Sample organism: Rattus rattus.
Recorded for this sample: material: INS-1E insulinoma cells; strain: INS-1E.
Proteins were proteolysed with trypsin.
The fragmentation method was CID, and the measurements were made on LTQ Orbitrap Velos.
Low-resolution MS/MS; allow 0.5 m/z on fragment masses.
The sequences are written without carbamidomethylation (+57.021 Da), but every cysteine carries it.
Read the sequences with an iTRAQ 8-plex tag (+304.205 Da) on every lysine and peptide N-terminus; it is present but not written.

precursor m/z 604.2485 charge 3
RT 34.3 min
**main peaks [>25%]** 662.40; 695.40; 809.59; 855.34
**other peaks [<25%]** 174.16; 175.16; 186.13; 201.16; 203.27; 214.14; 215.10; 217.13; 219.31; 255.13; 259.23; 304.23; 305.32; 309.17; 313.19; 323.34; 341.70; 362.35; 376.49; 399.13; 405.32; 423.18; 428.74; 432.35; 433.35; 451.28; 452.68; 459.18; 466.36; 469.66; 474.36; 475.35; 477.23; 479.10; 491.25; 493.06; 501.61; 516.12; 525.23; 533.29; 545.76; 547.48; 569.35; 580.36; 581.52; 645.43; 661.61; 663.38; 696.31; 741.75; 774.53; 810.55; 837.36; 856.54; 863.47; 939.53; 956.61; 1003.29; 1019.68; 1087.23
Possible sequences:
#1 GANDFM[+15.9949]CDEM[+15.9949]ER: 0.99
Monoisotopic mass: 1809.7275 Da
Precursor error: -2.1 ppm
Explained intensity: 58%
Order taken from the database: none
Annotated peaks: y1 (175.16), y2 (304.23), b1 (362.35), b2 (433.35), y3 (451.28), y7++ (501.61), b3 (547.48), y4 (580.36), y4 13C (581.52), b4-NH3 (645.43), b4 (662.40), b4 13C (663.38), y5 (695.40), y5 13C (696.31), b5 (809.59), b5 13C (810.55), y6-H2O (837.36), y6 (855.34), b6-NH3 (939.53), b6 (956.61)